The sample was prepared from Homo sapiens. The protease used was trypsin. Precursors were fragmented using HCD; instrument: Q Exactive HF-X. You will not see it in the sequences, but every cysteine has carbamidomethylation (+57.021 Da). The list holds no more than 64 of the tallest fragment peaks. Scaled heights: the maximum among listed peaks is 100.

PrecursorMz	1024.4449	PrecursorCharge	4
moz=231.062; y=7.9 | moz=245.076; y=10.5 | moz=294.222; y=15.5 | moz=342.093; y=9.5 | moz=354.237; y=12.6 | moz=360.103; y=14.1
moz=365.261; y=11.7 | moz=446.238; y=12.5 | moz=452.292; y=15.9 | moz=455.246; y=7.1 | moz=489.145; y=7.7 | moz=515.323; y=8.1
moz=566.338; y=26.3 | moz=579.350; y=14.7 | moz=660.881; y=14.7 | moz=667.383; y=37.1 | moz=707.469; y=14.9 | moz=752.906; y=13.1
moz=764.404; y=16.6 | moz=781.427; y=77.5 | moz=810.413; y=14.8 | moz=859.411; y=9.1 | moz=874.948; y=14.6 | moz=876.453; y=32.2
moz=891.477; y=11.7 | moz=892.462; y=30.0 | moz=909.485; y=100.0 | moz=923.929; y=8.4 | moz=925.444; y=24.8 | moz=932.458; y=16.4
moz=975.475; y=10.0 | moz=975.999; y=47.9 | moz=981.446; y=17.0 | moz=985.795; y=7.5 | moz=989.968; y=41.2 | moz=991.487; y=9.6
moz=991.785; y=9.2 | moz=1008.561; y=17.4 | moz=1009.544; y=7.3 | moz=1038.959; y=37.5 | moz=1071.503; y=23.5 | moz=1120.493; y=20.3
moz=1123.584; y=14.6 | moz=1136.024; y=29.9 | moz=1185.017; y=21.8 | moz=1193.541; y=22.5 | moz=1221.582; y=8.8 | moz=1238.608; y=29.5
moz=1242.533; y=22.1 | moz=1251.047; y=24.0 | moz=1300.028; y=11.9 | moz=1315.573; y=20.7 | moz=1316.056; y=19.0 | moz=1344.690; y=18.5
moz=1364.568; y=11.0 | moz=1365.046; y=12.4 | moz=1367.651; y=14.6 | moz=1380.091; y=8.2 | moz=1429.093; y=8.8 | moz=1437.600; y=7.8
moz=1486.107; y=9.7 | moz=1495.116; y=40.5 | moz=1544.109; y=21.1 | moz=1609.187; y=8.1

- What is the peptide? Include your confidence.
  SR[+6.0201]VPVR[+6.0201]PPQQYS[+79.9663]DDEDDYEDDEEDDVQNTNSALR[+6.0201] [0.99]

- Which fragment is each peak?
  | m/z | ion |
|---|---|
| 294.222 | y2 |
| 365.261 | y3 |
| 452.292 | y4 |
| 566.338 | y5 |
| 667.383 | y6 |
| 781.427 | y7 |
| 909.485 | y8 |
| 455.246 | y8++ |
| 1008.561 | y9 |
| 1123.584 | y10 |
| 1238.608 | y11 |
| 1367.651 | y12 |
| 707.469 | b6 |
| 354.237 | b6++ |
| 515.323 | b9++ |
| 579.350 | b10++ |
| 660.881 | b11++ |
| 859.411 | b14++ |
| 923.929 | b15++ |
| 981.446 | b16++ |
| 1038.959 | b17++ |
| 1120.493 | b18++ |
| 1185.017 | b19++ |
| 1242.533 | b20++ |
| 1300.028 | b21++ |
| 1364.568 | b22++ |
| 1429.093 | b23++ |
| 1544.109 | b25++ |
| 764.404 | y7-NH3 |
| 891.477 | y8-H2O |
| 892.462 | y8-NH3 |
| 446.238 | y8-H2O++ |
| 1221.582 | y11-NH3 |
| 752.906 | b13-H3PO4++ |
| 810.413 | b14-H3PO4++ |
| 874.948 | b15-H3PO4++ |
| 932.458 | b16-H3PO4++ |
| 989.968 | b17-H3PO4++ |
| 1071.503 | b18-H3PO4++ |
| 1136.024 | b19-H3PO4++ |
| 1193.541 | b20-H3PO4++ |
| 1251.047 | b21-H3PO4++ |
| 1315.573 | b22-H3PO4++ |
| 1380.091 | b23-H3PO4++ |
| 1437.600 | b24-H3PO4++ |
| 1495.116 | b25-H3PO4++ |
| 231.062 | DD internal |
| 245.076 | DE internal |
| 342.093 | DDE-H2O internal |
| 360.103 | DDE internal |
| 489.145 | EDDE internal |

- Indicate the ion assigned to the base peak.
  m/z 909.485 is labelled y8, which refers to the last 8 residues (QNTNSALR), charge 1+.

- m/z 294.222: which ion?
  m/z: 294.222 | Ion: y2 | Description: the last 2 residues (LR), charge 1+

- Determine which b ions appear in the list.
  b6, b9, b10, b11, b14, b15, b16, b17, b18, b19, b20, b21, b22, b23 and b25.

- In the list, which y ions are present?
  y2, y3, y4, y5, y6, y7, y8, y9, y10, y11 and y12.